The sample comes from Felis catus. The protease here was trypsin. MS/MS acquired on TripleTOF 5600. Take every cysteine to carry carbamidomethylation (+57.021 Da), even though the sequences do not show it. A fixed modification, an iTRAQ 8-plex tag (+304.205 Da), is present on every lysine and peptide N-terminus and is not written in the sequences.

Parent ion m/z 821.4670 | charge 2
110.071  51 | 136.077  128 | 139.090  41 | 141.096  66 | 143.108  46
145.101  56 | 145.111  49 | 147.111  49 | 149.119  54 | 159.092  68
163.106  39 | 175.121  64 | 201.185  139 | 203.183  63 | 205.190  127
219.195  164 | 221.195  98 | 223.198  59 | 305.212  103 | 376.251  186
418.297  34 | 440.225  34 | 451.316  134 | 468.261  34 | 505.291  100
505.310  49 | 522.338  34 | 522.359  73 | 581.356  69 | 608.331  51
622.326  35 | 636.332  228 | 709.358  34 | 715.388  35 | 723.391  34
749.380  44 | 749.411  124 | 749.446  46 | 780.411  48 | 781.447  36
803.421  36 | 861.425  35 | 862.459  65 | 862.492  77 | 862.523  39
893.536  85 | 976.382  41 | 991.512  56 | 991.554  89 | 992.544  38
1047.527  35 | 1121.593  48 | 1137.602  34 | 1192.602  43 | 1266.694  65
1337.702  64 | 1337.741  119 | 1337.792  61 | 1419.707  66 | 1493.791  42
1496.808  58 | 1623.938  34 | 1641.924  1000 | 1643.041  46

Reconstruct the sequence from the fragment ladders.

Given a precursor m/z of 821.4670 and a charge of 2+, the neutral mass equals 1640.919 Da.

The y ladder begins at 19.018 (water plus a proton) and is read from the C-terminus:
y1 451.316: +432.298 = K(+304.21)
y2 522.359: +71.043 = A
y 893.536: +371.177 = a gap that this step does not resolve
y 1266.694: +373.158 = a gap that this step does not resolve
From the final y ion to the full peptide (MH+): 375.23 = A with the terminal +304.21

b-ion series, N-terminus onward, starting at 1.007 (a proton):
b1 376.251: +375.244 = A with the terminal +304.21
b2 505.291: +129.040 = E
b3 636.332: +131.041 = M
b4 749.411: +113.079 = L/I
b5 862.492: +113.081 = L/I
b6 991.554: +129.062 = E
Subtracting water and the last b ion from MH+: 632.36 = a gap that this step does not resolve

Across the two ladders, b 991.554 to the complement of y 522.359: 129.02 = E

The spectrum matches AEMLLEEAK, whose calculated mass is 1640.927 Da. These steps cannot tell L from I.

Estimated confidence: 0.99
Peak annotations: 305.212 -> tag ion, 376.251 -> b1+, 451.316 -> y1+, 505.291 -> b2+, 522.359 -> y2+, 608.331 -> a3+, 636.332 -> b3+, 749.411 -> b4+, 862.492 -> b5+, 893.536 -> y5+, 991.554 -> b6+, 1266.694 -> y8+